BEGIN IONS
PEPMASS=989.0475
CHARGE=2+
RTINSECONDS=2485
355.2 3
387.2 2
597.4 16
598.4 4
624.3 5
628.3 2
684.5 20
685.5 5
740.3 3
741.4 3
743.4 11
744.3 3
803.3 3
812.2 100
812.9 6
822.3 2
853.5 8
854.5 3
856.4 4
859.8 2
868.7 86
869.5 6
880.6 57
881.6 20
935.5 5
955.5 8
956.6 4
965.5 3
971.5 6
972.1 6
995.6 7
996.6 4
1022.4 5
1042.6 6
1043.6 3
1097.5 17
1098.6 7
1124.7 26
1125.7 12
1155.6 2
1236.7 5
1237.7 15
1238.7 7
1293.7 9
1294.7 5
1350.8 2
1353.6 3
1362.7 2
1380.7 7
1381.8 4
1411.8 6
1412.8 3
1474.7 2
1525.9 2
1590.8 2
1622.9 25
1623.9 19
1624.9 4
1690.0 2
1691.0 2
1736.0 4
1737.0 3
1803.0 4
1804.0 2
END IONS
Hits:
1. LQLPNC(+71.04)IEDPVSPIVLR (prob. 90%)
Modifications: propionamide on C6
Monoisotopic mass: 1976.0765 Da
Matched intensity: 83%
Bond coverage: 13 of 16
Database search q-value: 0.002
Source protein: Integrin alpha-M (ITGAM, P11215)
Organism: Homo sapiens
Measured neutral mass: 1976.080 Da
Order not shown by the fragments: L1-Q2, P10-V11, P13-I14
Matched peaks:
355.2 → b3
387.2 → y3
597.4 → y5
598.4 → y5 iso1
684.5 → y6
685.5 → y6 iso1
740.3 → b6
812.2 → y14^2
853.5 → b7
854.5 → b7 iso1
868.7 → y15^2
880.6 → y8
881.6 → y8 iso1
965.5 → b8-NH3
995.6 → y9
996.6 → y9 iso1
1097.5 → b9
1098.6 → b9 iso1
1124.7 → y10
1125.7 → y10 iso1
1237.7 → y11
1238.7 → y11 iso1
1293.7 → b11
1294.7 → b11 iso1
1362.7 → b12-H2O
1380.7 → b12
1381.8 → b12 iso1
1411.8 → y12
1412.8 → y12 iso1
1525.9 → y13
1590.8 → b14
1622.9 → y14
1623.9 → y14 iso1
1690.0 → b15
1691.0 → b15 iso1
1736.0 → y15
1737.0 → y15 iso1
1803.0 → b16
1804.0 → b16 iso1

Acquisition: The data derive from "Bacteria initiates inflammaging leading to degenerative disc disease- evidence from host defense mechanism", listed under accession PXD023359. Derived from Homo sapiens. Experimental condition: clinical group: degenerated disc. The protease here was trypsin. Precursors were fragmented using CID; instrument: LTQ Orbitrap Velos. Low-resolution MS/MS; allow 0.5 m/z on fragment masses.